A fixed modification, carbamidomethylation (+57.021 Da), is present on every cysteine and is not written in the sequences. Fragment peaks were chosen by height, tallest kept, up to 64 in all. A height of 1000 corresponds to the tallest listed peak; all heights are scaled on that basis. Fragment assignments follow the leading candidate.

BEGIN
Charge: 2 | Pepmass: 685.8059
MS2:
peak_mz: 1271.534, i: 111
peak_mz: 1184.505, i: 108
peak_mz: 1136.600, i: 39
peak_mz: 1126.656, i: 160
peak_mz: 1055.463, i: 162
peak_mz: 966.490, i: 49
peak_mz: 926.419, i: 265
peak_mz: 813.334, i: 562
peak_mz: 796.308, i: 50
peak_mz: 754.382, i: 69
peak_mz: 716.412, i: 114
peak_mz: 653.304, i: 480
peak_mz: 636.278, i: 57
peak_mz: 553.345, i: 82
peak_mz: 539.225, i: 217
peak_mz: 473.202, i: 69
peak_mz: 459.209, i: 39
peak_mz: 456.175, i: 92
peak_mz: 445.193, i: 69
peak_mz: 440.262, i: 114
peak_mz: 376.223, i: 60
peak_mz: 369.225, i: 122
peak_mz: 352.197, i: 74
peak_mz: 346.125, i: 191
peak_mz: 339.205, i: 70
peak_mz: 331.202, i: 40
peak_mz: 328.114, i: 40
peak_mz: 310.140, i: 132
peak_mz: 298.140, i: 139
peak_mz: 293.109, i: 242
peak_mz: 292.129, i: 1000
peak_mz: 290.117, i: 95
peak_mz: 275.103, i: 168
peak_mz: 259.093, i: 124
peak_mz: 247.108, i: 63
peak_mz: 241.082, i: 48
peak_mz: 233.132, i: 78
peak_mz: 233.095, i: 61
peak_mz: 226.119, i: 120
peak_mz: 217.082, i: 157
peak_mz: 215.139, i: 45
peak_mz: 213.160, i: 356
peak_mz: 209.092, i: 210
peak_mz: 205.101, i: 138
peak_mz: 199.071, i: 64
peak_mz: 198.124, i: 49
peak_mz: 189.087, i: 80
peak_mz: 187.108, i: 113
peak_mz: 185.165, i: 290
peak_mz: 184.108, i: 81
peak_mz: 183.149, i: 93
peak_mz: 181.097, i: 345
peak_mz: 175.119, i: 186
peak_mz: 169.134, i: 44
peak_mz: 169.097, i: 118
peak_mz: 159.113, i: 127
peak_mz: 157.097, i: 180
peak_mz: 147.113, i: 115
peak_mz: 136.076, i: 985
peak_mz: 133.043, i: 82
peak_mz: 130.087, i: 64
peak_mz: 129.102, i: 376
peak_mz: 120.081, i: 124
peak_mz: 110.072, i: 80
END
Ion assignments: y1 +R = 175.119 | y4 +PW[+31.9898]Y = 653.304 | y5 +C = 813.334 | y6 +I = 926.419 | y7 +E = 1055.463 | y8 +E = 1184.505 | y9 +S = 1271.534 | y9++ = 636.278 | b2 +VS = 187.108 | b4 +EE = 445.193 | y3-NH3 = 539.225 | y5-NH3 = 796.308 | b2-H2O = 169.097 | b3-H2O = 298.140 | a2 = 159.113 | int. SEE-H2O = 328.114 | int. SEE = 346.125 | int. SEEI = 459.209 | imm. C(cam) = 133.043 | imm. Y = 136.076
Hits:
  VSEEICPW[+31.9898]YR	85%
  anything else	15%
Modifications: dioxidation on W8 | Calculated mass: 1369.5973 Da | Bonds covered: 7 of 9 | Observed mass: 1369.597 Da

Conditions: The study covers Spodoptera frugiperda and Trichoplusia ni. Experimental condition: strain: Sf21; material: cells; extract: tryptic peptides, high pH reversed-phase prefractionated; method: MaxQuant Andromeda peak list, HCD FTMS. Digestion: trypsin. Processing: isotope clusters collapsed and converted to charge 1; other peaks left as measured.